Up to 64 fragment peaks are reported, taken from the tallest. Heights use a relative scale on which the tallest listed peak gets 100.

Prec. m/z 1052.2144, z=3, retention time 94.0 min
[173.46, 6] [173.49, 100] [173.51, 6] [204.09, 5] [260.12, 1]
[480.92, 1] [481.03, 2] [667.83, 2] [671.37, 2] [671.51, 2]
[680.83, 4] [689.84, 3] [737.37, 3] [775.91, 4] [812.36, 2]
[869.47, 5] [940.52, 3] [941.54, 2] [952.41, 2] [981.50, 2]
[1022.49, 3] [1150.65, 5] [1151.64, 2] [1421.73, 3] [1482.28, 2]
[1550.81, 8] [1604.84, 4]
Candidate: GDSSQHTVPLPTSALLPSDTPIAPTPEQIGK [highly likely, 90%]
PTMs: none | Formula: C138H224N36O48 | Share of listed intensity explained: 24% | Bonds covered: 8 of 30 | Measured neutral mass: 3153.621 Da | Residues whose order the peaks leave open: G1-V8, P9-L10, P11-A14, P17-T20, P21-I22, P24-T25, P26-K31
Peak identities:
1550.81 y15
869.47 y8
1150.65 y11
680.83 b14-H2O²⁺
1604.84 b16
775.91 y15²⁺
689.84 b14²⁺
1022.49 b10
737.37 b15-H2O²⁺
940.52 y9
671.37 y6
812.36 b8

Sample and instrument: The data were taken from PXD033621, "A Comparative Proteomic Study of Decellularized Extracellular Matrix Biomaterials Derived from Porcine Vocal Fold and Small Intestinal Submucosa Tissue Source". Sample organism: Sus scrofa. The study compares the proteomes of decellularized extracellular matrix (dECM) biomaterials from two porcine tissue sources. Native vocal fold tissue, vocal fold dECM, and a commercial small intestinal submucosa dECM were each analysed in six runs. The sample: material: vocal fold; treatment: decellularized. The protein sample was treated with trypsin for digestion. Instrument for these spectra: Orbitrap Fusion.